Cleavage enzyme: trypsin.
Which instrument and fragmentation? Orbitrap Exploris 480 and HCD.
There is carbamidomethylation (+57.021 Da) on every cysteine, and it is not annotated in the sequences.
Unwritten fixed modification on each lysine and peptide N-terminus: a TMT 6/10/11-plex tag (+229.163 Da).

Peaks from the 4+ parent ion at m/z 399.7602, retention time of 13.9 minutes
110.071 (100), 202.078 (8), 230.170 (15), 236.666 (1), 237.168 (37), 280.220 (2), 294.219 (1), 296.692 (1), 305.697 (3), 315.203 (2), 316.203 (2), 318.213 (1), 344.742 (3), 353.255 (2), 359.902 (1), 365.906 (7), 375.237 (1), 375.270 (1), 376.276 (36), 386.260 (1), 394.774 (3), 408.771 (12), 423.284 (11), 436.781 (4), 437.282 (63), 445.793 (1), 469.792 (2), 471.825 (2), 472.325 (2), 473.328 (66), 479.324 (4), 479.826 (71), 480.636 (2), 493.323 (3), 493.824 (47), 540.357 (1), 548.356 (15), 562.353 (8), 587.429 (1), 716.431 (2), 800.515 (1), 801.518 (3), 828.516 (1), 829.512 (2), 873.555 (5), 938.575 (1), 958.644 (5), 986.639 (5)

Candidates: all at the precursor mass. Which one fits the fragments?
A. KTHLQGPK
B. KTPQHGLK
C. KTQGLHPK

C, that is, KTQGLHPK. Totals of matched b and y ions: 8 for A, 4 for B and 14 for C.

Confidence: very high
Labelled peaks: 376.276 y(1), 473.328 y(2), 237.168 y(2)(2+), 305.697 y(3)(2+), 587.429 b(1), 294.219 b(1)(2+), 344.742 b(2)(2+), 408.771 b(3)(2+), 873.555 b(4), 437.282 b(4)(2+), 986.639 b(5), 493.824 b(5)(2+), 562.353 b(6)(2+), 375.237 b(6)(3+), 958.644 a(5), 110.071 immonium H, 230.170 tag ion